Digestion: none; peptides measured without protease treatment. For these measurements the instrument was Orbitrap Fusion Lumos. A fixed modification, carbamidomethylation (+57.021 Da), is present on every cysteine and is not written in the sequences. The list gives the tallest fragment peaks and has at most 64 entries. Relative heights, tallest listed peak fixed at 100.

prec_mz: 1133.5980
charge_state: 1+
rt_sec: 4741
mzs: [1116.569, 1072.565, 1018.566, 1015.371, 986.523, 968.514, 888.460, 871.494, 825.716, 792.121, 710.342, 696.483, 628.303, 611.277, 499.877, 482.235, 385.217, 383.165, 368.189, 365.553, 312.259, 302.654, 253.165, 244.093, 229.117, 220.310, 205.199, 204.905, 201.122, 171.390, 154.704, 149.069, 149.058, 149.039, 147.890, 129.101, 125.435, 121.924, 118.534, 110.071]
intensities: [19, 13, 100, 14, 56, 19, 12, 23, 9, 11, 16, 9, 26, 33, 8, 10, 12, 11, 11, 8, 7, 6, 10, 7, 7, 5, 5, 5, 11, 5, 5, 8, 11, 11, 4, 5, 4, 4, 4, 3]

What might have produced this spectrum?
DLRNEVLQF 99%

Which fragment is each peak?
| m/z | ion |
|---|---|
| 1018.566 | y8+ |
| 611.277 | b5-NH3+ |
| 628.303 | b5+ |
| 968.514 | b8+ |
| 1116.569 | prec-NH3+ |
| 710.342 | b6-NH3+ |
| 888.460 | y7-NH3+ |
| 385.217 | b3+ |
| 201.122 | a2+ |
| 482.235 | b4-NH3+ |
| 244.093 | internal NE |
| 229.117 | b2+ |

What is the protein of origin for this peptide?
Zinc finger protein ZPR1 (ZPR1, O75312, Homo sapiens), residues 247 to 255.

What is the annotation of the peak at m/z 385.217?
The ion at m/z 385.217 is b3+, corresponding to the first 3 residues (DLR), charge 1+.